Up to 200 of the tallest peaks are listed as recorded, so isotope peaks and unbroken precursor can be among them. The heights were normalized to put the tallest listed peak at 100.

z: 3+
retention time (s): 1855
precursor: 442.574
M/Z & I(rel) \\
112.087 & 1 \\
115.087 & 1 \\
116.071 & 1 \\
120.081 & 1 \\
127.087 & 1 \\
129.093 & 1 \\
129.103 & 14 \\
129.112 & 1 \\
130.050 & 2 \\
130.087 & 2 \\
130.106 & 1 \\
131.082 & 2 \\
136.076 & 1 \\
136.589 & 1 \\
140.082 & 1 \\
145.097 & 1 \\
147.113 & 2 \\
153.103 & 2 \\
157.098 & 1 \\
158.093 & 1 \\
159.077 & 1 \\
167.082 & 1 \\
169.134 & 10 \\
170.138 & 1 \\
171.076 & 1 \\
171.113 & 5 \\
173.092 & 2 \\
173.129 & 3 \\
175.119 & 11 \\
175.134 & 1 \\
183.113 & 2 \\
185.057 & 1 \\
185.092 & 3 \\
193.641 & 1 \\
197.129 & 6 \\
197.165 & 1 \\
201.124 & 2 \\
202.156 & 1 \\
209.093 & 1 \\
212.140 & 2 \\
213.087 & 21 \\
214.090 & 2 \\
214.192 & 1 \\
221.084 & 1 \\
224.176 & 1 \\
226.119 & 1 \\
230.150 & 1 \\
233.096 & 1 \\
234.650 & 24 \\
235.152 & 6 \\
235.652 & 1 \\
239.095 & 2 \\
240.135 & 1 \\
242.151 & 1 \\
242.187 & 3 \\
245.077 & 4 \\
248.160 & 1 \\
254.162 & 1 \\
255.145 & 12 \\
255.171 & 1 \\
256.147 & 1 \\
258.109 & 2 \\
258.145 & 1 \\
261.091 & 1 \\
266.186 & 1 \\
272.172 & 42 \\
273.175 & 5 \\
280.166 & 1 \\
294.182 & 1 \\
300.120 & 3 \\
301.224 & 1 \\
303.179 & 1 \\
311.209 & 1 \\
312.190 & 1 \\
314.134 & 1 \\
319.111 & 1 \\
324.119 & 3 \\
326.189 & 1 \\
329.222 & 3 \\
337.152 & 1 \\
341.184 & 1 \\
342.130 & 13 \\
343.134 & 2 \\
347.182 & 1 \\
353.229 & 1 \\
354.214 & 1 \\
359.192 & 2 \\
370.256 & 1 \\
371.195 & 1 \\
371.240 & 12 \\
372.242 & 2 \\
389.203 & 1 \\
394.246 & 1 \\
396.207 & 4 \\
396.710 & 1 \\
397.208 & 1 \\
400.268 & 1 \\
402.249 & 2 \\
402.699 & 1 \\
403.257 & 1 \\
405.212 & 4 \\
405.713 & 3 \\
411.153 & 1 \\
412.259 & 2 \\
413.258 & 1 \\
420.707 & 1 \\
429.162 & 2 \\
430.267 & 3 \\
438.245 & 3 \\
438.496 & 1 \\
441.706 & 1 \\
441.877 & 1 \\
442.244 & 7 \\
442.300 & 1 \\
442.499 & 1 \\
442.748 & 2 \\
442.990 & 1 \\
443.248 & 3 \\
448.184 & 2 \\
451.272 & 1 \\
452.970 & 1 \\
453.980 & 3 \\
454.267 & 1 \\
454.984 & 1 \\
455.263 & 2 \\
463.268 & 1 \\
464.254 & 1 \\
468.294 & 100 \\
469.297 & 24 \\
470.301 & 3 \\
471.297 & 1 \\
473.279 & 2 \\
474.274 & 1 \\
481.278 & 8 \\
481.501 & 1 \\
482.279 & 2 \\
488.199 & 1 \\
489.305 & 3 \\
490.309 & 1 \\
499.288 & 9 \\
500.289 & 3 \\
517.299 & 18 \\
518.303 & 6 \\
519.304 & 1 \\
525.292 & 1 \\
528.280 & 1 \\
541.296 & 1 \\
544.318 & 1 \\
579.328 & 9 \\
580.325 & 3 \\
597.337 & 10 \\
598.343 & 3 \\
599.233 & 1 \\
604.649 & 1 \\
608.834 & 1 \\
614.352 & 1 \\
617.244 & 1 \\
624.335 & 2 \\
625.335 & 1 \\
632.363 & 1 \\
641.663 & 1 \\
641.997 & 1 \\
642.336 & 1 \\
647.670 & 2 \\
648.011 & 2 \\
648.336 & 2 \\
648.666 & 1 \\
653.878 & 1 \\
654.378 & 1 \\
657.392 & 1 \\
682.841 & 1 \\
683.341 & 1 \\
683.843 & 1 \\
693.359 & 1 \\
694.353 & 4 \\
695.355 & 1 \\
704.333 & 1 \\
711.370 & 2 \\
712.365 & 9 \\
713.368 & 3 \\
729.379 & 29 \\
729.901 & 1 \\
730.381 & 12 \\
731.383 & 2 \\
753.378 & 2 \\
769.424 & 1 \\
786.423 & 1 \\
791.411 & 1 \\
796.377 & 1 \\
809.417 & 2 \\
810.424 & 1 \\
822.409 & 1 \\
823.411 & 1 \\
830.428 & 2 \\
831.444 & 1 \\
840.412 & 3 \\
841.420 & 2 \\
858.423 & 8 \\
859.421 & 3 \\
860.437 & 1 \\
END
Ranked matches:
1) KLSTSPDEPVPR, 99%
Elemental formula: C57H96N16O20
Matched intensity: 77%
Bonds covered: 10 of 11
Source protein: Long-chain fatty acid transport protein 6 (SLC27A6, Q9Y2P4)
Protein's organism: Homo sapiens
Assignments:
175.119 y1
272.172 y2
136.589 y2^2+
371.240 y3
468.294 y4
234.650 y4^2+
597.337 y5
712.365 y6
809.417 y7
405.212 y7^2+
242.187 b2
329.222 b3
430.267 b4
517.299 b5
614.352 b6
729.379 b7
858.423 b8
158.093 y1-NH3
254.162 y2-H2O
255.145 y2-NH3
353.229 y3-H2O
354.214 y3-NH3
579.328 y5-H2O
694.353 y6-H2O
791.411 y7-H2O
396.207 y7-H2O^2+
224.176 b2-H2O
311.209 b3-H2O
312.190 b3-NH3
412.259 b4-H2O
499.288 b5-H2O
711.370 b7-H2O
840.412 b8-H2O
420.707 b8-H2O^2+
214.192 a2
301.224 a3
489.305 a5
830.428 a8
157.098 int(SP-CO)
167.082 int(SP-H2O)
169.134 int(PV-CO)
173.129 int(LS-CO)
183.113 int(LS-H2O)
185.092 int(SP)
197.129 int(PV)
201.124 int(LS)
213.087 int(PD)
245.077 int(DE)
294.182 int(PVP)
300.120 int(SPD)
324.119 int(PDE-H2O)
342.130 int(PDE)
389.203 int(LSTS)
429.162 int(SPDE)
112.087 imm(R-NH3)
129.112 imm(R)
170.138 int(PV-CO) isotope
214.090 int(PD) isotope
235.152 y4^2+ isotope
235.652 y4^2+ 2nd isotope
256.147 y2-NH3 isotope
273.175 y2 isotope
343.134 int(PDE) isotope
372.242 y3 isotope
396.710 y7-H2O^2+ isotope
397.208 y7-H2O^2+ 2nd isotope
405.713 y7^2+ isotope
413.258 b4-H2O isotope
469.297 y4 isotope
470.301 y4 2nd isotope
490.309 a5 isotope
500.289 b5-H2O isotope
518.303 b5 isotope
519.304 b5 2nd isotope
598.343 y5 isotope
695.355 y6-H2O isotope
713.368 y6 isotope
730.381 b7 isotope
731.383 b7 2nd isotope
810.424 y7 isotope
841.420 b8-H2O isotope
859.421 b8 isotope

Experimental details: Species of origin: Homo sapiens. The fragmentation method was HCD.